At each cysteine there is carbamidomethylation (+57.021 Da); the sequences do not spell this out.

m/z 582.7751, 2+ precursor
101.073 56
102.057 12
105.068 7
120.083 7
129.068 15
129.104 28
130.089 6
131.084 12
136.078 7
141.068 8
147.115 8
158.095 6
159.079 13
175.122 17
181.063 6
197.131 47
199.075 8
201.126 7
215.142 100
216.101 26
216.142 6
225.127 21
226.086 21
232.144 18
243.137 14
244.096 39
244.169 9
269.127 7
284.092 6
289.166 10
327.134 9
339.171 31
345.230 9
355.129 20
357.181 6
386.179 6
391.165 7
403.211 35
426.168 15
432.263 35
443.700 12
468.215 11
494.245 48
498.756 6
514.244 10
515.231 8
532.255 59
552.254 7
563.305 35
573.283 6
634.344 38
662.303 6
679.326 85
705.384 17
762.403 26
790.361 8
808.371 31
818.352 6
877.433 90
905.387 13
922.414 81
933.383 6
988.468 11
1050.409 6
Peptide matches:
1. EINEFENNR (0.99)
PTMs: none; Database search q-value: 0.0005; Source protein: SGNH/GDSL hydrolase family protein (CKN69_02015, A0A2R7ZZ17); Neutral mass: 1163.536 Da
Fragment ions: 175.122 y1; 289.166 y2; 403.211 y3; 532.255 y4; 679.326 y5; 808.371 y6; 922.414 y7; 243.137 b2; 357.181 b3; 158.095 y1-NH3; 514.244 y4-H2O; 515.231 y4-NH3; 662.303 y5-NH3; 790.361 y6-H2O; 905.387 y7-NH3; 225.127 b2-H2O; 339.171 b3-H2O; 468.215 b4-H2O; 102.057 a1; 215.142 a2; 216.101 internal NE-CO; 226.086 internal NE-H2O; 244.096 internal NE; 391.165 internal NEF; 120.083 Imm-F

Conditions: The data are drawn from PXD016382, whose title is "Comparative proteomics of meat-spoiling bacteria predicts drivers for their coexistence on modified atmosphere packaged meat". The sample: material: bacterial cells; medium: meat simulation medium; time: exponential growth phase. The digestion used trypsin. MS/MS on Q Exactive HF-X, fragmentation by HCD.